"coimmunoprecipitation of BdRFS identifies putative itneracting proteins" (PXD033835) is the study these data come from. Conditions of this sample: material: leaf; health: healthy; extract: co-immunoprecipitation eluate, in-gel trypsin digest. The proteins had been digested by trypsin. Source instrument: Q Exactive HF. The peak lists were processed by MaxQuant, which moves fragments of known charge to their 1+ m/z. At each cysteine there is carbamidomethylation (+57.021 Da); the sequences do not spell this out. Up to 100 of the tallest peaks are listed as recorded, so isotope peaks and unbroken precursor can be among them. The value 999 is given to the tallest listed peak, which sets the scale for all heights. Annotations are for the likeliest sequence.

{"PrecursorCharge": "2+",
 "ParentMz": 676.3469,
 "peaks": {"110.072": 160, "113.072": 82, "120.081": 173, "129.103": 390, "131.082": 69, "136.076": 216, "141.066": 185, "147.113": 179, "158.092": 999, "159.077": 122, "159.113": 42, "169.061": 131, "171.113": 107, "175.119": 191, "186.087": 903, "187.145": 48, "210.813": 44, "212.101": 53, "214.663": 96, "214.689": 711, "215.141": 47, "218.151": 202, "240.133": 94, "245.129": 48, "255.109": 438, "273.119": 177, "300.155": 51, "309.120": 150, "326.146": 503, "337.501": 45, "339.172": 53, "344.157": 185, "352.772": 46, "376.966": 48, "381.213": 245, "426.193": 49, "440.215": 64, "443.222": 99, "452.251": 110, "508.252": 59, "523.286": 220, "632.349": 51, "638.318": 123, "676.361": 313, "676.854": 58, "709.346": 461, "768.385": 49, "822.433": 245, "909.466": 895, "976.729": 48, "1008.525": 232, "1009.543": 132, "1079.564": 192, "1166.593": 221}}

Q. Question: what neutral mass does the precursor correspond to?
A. It comes to 1350.679 Da, via (m/z − 1.00728) × 2.

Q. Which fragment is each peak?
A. 158.092 a2, 186.087 b2, 909.466 y9, 326.146 b4-18, 709.346 y7, 255.109 b3-18, 129.103 y1-18, 822.433 y8, 381.213 y3, 1008.525 y10, 1166.593 y12, 523.286 y5, 136.076 imm(Y), 218.151 y2, 1079.564 y11, 141.066 internal AS-18, 344.157 b4, 147.113 y1, 273.119 b3, 169.061 b2-17, 638.318 y6, 159.077 internal AS, 452.251 y4, 171.113 internal AV, 443.222 b5, 131.082 internal AS-28, 300.155 internal LAD, 426.193 b5-17, 245.129 a3

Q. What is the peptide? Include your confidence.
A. NASAVSLADAAYAK
Confidence: 99%
Alternatives: n/a